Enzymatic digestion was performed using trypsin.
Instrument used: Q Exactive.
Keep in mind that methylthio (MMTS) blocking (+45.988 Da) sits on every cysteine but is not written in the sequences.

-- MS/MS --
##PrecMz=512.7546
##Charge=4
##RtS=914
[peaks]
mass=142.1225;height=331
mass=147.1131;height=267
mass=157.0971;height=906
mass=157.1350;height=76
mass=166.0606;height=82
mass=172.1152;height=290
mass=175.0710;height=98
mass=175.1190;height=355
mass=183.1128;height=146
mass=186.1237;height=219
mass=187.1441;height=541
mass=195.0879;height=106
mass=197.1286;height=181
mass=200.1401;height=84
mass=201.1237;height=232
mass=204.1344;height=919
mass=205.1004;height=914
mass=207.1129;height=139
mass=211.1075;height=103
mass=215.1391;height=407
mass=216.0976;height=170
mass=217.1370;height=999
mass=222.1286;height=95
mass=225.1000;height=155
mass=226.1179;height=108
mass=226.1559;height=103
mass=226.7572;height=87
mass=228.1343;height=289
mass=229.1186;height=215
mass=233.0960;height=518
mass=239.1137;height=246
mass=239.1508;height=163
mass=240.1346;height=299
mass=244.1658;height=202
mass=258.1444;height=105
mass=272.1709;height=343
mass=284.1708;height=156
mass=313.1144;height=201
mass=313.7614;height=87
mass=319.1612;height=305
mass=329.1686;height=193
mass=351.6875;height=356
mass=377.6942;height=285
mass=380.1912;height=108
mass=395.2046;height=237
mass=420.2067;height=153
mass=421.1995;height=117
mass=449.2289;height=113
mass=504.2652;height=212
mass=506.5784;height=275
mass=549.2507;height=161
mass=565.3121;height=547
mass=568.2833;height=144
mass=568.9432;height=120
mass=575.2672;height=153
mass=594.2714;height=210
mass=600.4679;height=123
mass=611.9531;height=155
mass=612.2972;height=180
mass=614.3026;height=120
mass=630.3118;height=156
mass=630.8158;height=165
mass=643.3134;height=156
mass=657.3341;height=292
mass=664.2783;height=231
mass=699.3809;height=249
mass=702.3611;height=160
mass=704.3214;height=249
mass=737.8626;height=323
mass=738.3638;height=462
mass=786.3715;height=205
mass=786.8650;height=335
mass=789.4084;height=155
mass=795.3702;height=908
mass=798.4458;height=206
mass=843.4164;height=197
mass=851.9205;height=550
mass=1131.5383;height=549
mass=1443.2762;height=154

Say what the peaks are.
147.11 is y(1) +K; 204.13 is y(2) +G; 319.16 is y(3) +N(deam); 420.21 is y(4) +T; 549.25 is y(5) +E; 664.28 is y(6) +D; 1131.54 is y(10); 630.31 is y(11)²⁺ +K; 737.86 is y(13)²⁺ +SQ; 795.37 is y(14)²⁺ +D; 851.92 is y(15)²⁺ +I; 568.28 is y(15)³⁺; 611.95 is y(16)³⁺ +M; 215.14 is b(2) +IT; 186.12 is y(2)-H2O; 786.37 is y(14)-H2O²⁺; 786.87 is y(14)-NH3²⁺; 843.42 is y(15)-NH3²⁺; 197.13 is b(2)-H2O; 643.31 is b(6)-H2O; 187.14 is a(2); 630.82 is y(11)²⁺ 13C; 738.36 is y(13)²⁺ 13C

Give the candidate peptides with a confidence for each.
ITMIDSQKPNQKDETN(deam)GK, almost certain

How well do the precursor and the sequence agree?
The calculated m/z equals 512.7546; accordingly, the error equals +0.1 ppm.

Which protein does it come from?
Uncharacterized protein PFB0145c-like (LOC103511844, A0A3Q0J3L7), residues 330 to 347.